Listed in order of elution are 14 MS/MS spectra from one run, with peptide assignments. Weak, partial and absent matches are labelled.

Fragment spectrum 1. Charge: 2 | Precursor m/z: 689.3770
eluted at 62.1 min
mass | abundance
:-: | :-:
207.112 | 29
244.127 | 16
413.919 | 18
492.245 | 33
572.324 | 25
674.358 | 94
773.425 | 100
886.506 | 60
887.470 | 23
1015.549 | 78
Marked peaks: y6 (674.358), y7 +V (773.425), y8 +L (886.506), y9 +E (1015.549), y10^2 +K (572.324), b4 (492.245), a2 (207.112)
Top hit: SFKELVAERNGK
Estimated confidence: 90%
Lower-ranked matches: none found
Calculated monoisotopic mass: 1376.7412 Da
Mass error: -1.3 ppm
Backbone bonds with an ion: 5 of 11
Order taken from the database: S1-F2, A7-K12

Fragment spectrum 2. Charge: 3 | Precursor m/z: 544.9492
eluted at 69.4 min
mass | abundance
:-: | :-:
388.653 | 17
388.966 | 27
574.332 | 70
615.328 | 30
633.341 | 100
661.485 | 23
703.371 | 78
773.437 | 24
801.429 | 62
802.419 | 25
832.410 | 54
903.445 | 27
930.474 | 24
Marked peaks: y5 (574.332), y6 +E (703.371), y7 +E (832.410), y8 +A (903.445), b5 (633.341), b7 +PA (801.429), b8 +E (930.474), b5-H2O (615.328), a7 (773.437)
Top hit: IREFSPAEEAERAK
Estimated confidence: 90%
Lower-ranked matches: none found
Calculated monoisotopic mass: 1631.8267 Da
Mass error: -0.6 ppm
Backbone bonds with an ion: 5 of 13
Order taken from the database: I1-S5, A10-K14

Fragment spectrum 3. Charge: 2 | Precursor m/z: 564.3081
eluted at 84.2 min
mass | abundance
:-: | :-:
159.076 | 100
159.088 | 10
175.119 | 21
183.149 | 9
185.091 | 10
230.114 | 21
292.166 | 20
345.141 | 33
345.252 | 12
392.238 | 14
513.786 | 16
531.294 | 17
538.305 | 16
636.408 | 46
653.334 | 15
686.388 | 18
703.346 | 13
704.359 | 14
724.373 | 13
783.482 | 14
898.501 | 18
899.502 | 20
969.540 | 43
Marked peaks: y3 +VVK (345.252), y5 +YK (636.408), y6 +F (783.482), y6^2 (392.238), y7 +D (898.501), y8 +A (969.540), y9^2 +G (513.786), b2 +TG (159.076), b3 +A (230.114), b4 +D (345.141), int. YK (292.166), int. FYKV (538.305), y7 isotope (899.502)
Top hit: TGADFYKVVK
Estimated confidence: 99%
Lower-ranked matches: none found
Calculated monoisotopic mass: 1126.6023 Da
Mass error: -0.5 ppm
Backbone bonds with an ion: 6 of 9
Order taken from the database: Y6-K7, V8-K10

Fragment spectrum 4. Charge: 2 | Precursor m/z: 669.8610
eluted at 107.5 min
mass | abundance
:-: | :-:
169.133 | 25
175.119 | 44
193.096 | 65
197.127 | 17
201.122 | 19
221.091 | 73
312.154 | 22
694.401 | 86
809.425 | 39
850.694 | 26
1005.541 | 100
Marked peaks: y1 +R (175.119), y6 (694.401), y7 +D (809.425), y9 +PV (1005.541), b2 +GY (221.091), a2 (193.096), int. PV-CO (169.133), int. PV (197.127), int. PVD (312.154)
Top hit: GYLPVDTPHIAR
Estimated confidence: 90%
Lower-ranked matches: none found
Calculated monoisotopic mass: 1337.7092 Da
Mass error: -1.3 ppm
Backbone bonds with an ion: 5 of 11
Order taken from the database: G1-Y2, P4-V5, T7-A11

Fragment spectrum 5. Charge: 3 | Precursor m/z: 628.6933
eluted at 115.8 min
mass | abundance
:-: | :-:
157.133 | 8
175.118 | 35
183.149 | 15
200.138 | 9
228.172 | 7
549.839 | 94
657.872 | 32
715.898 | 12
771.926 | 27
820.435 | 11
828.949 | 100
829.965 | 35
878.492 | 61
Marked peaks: y1 +R (175.118), y10^2 (549.839), y12^2 +TD (657.872), y14^2 +ID (771.926), y15^2 +N (828.949), y16^2 +V (878.492), b2 +KV (228.172), y15-NH3^2 (820.435)
Top hit: KVNIDTDNRLAITAAIR
Estimated confidence: 90%
Lower-ranked matches: none found
Calculated monoisotopic mass: 1883.0589 Da
Mass error: -0.4 ppm
Backbone bonds with an ion: 6 of 16
Order taken from the database: I4-D5, T6-D7, N8-I16

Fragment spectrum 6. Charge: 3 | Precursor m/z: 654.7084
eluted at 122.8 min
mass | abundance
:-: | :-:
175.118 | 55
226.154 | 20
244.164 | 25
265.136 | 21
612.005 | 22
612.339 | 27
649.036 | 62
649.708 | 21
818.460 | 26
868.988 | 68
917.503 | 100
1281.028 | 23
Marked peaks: y1 +R (175.118), y10^2 (612.339), y14^2 (818.460), y15^2 +T (868.988), y16^2 +P (917.503), y16^3 (612.005), b2 +KP (226.154), prec-NH3^3 (649.036)
Top hit: KPTGEILAISRIEEIHR
Estimated confidence: 90%
Lower-ranked matches: none found
Calculated monoisotopic mass: 1961.1058 Da
Mass error: -1.2 ppm
Backbone bonds with an ion: 5 of 16
Order taken from the database: G4-L7, A8-H16

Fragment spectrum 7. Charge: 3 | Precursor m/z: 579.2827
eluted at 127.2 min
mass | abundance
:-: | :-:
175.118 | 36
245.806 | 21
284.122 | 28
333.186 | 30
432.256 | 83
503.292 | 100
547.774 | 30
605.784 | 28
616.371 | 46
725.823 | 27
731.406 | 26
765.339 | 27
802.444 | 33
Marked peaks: y1 +R (175.118), y3 +GT (333.186), y4 +V (432.256), y5 +A (503.292), y6 +L (616.371), y7 +D (731.406), y8 +A (802.444)
Top hit: SGETEDTTIADLAVGTR
Estimated confidence: 90%
Lower-ranked matches: none found
Calculated monoisotopic mass: 1734.8272 Da
Mass error: -0.5 ppm
Backbone bonds with an ion: 7 of 16
Order taken from the database: S1-I9, G15-T16

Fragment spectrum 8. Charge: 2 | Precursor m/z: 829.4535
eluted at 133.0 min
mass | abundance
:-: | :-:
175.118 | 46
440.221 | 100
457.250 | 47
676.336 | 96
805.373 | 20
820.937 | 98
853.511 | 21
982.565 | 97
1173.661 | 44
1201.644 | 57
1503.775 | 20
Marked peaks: y1 +R (175.118), y4 +PGQ (457.250), y8 (853.511), y9 +E (982.565), b6 (676.336), b7 +E (805.373), b11 (1201.644), y4-NH3 (440.221), a11 (1173.661), prec-NH3^2 (820.937)
Top hit: RAYGIDEIALVPGQR
Estimated confidence: 90%
Lower-ranked matches: none found
Calculated monoisotopic mass: 1656.8948 Da
Mass error: -1.4 ppm
Backbone bonds with an ion: 4 of 14
Order taken from the database: R1-D6, I8-V11, P12-Q14

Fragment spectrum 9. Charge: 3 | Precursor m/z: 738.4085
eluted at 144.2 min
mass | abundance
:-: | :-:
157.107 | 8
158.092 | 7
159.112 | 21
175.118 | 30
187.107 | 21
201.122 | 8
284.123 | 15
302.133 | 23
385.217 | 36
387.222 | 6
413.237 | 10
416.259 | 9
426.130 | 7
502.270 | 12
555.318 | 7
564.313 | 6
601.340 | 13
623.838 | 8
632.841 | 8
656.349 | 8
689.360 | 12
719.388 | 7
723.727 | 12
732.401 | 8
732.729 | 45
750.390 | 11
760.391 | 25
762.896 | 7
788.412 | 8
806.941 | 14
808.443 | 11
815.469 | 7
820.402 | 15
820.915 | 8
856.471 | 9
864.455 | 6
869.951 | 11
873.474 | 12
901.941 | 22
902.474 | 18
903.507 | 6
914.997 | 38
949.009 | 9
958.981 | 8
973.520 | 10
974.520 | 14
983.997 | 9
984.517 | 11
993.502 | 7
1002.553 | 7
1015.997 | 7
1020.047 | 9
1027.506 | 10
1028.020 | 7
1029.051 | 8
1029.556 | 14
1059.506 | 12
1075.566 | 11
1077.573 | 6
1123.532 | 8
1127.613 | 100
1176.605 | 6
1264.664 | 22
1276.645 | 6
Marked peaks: y1 +R (175.118), y5 (502.270), y6 +V (601.340), y8 +TI (815.469), y18^2 (914.997), y20^2 +LD (1029.051), b3 +RLD (385.217), b5 +AV (555.318), b7^2 +NR (413.237), b12^2 (656.349), b14^2 +ST (750.390), b15^2 +I (806.941), b16^2 +V (856.471), b18^2 +AN (949.009), b19^2 +A (984.517), b20^2 +A (1020.047), y1-H2O (157.107), y1-NH3 (158.092), b7-NH3 (808.443), prec-H2O^3 (732.401), prec-NH3^3 (732.729), y20^2 isotope (1029.556)
Top hit: RLDAVNRITSNASTIVANAAR
Estimated confidence: 99%
Lower-ranked matches: none found
Calculated monoisotopic mass: 2212.2036 Da
Mass error: +0.0 ppm
Backbone bonds with an ion: 12 of 20
Order taken from the database: L2-D3, A4-V5, N6-R7, I8-A12, A17-N18

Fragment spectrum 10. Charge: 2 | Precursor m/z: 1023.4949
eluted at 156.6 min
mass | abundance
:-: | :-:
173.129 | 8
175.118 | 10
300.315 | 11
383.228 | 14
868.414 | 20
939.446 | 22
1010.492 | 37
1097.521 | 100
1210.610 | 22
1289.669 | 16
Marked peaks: y1 +R (175.118), y7 (868.414), y8 +A (939.446), y9 +A (1010.492), y10 +S (1097.521), y11 +I (1210.610)
Top hit: ASLNTDSFISAASFQETTR
Estimated confidence: 90%
Lower-ranked matches: none found
Calculated monoisotopic mass: 2044.9702 Da
Mass error: +2.5 ppm
Backbone bonds with an ion: 6 of 18
Order taken from the database: A1-F8, S13-T18

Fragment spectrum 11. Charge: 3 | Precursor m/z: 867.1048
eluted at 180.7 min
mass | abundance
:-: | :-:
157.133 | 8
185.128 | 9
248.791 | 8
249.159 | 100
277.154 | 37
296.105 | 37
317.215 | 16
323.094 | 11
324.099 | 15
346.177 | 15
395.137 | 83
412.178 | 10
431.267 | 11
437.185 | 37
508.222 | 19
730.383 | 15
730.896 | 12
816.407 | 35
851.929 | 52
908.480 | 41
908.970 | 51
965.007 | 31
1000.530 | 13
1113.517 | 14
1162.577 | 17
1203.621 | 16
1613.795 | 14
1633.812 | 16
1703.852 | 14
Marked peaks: y3 +GLK (317.215), y4 +N (431.267), y13^2 (730.383), y15^2 +GD (816.407), y16^2 +A (851.929), y17^2 +L (908.480), y18^2 +L (965.007), y19^2 +A (1000.530), b2 +YI (277.154), b3 +C[Carbamidomethyl] (437.185), y15-H2O (1613.795), a2 (249.159), int. AL-CO (157.133), int. AL (185.128), int. C[Carbamidomethyl]Y-CO (296.105), int. C[Carbamidomethyl]Y (324.099), int. C[Carbamidomethyl]YA (395.137), int. IC[Carbamidomethyl]YA (508.222)
Top hit: YIC[Carbamidomethyl]YALLAGDASVLNDRC[Carbamidomethyl]LNGLK
Estimated confidence: 90%
Lower-ranked matches: none found
Calculated monoisotopic mass: 2598.2934 Da
Mass error: -0.3 ppm
Backbone bonds with an ion: 10 of 22
Order taken from the database: Y1-I2, G9-D10, A11-L19, G21-K23

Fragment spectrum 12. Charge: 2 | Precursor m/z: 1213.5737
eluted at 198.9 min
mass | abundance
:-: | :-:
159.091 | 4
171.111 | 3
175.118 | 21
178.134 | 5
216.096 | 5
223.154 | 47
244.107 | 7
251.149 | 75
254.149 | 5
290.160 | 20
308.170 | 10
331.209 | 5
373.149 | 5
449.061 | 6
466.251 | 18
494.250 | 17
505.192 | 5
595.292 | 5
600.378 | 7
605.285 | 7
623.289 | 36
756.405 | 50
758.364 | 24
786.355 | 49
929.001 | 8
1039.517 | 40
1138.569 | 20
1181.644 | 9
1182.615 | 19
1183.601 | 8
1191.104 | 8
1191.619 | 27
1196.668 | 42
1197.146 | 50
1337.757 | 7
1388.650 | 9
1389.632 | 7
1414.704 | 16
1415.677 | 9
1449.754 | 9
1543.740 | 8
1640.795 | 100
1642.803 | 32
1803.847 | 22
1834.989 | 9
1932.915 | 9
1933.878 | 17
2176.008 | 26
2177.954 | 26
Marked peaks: y1 +R (175.118), y9 (1039.517), y12 +FEV (1414.704), y13 +E (1543.740), y14 +P (1640.795), y15 +Y (1803.847), y16 +E (1932.915), y18 +GW (2176.008), b2 +HL (251.149), b3 +G (308.170), b4 +W (494.250), b5 +E (623.289), b6 +Y (786.355), b3-H2O (290.160), b5-H2O (605.285), a2 (223.154), a4 (466.251), a5 (595.292), int. LG (171.111), int. GW (244.107), int. GWE (373.149), Imm-W (159.091)
Top hit: HLGWEYPEFEVPPDALSHFR
Estimated confidence: 90%
Lower-ranked matches: none found
Calculated monoisotopic mass: 2425.1491 Da
Mass error: -6.7 ppm
Backbone bonds with an ion: 9 of 19
Order taken from the database: H1-L2, F9-V11, P12-F19

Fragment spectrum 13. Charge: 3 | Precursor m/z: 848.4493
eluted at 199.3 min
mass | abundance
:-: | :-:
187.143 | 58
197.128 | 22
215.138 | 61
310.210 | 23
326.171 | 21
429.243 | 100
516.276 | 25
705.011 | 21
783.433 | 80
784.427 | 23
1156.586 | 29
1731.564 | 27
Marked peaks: y4 (429.243), y5 +S (516.276), y8 +PGI (783.433), b2 +LT (215.138), y21-NH3^2 (1156.586), b2-H2O (197.128), b3-H2O (310.210), a2 (187.143)
Top hit: LTLTEVSNFVWHGYLPGISPGQK
Estimated confidence: 60%
Lower-ranked matches: none found

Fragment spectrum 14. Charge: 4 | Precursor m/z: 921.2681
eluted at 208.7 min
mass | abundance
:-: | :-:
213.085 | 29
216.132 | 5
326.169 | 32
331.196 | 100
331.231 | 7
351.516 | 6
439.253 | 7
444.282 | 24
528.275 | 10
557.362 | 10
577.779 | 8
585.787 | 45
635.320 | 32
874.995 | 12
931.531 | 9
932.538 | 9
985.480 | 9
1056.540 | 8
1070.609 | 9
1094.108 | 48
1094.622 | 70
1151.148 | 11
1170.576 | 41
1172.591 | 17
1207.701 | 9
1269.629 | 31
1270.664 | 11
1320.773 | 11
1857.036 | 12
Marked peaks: y3 +PSK (331.196), y4 +I (444.282), y5 +I (557.362), y11 (1207.701), y12 +I (1320.773), y17^2 (874.995), y18^2 +L (931.531), y21^2 +PDI (1094.108), b6 (528.275), b10 (985.480), b11 +A (1056.540), b12 +N (1170.576), b12^2 (585.787), b13 +V (1269.629), b13^2 (635.320), y2-H2O (216.132), int. PD (213.085), int. IPD (326.169), int. IIPD (439.253)
Top hit: VSNAGVKVDDANVIIPDILASNGVIHVIDSVIIPSK
Estimated confidence: 90%
Lower-ranked matches: none found
Calculated monoisotopic mass: 3681.0353 Da
Mass error: +2.2 ppm
Backbone bonds with an ion: 13 of 35
Order taken from the database: V1-V6, K7-D10, P16-I18, A20-V24, H26-V31, P34-K36

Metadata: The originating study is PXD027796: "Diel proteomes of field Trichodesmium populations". Sample conditions: organism: Trichodesmium; material: colonies of mixed morphology; setting: open ocean surface, subtropical Atlantic; extract: SDS protein extract, tryptic digest. The peptides come from proteins digested with trypsin. Source instrument: Q Exactive HF.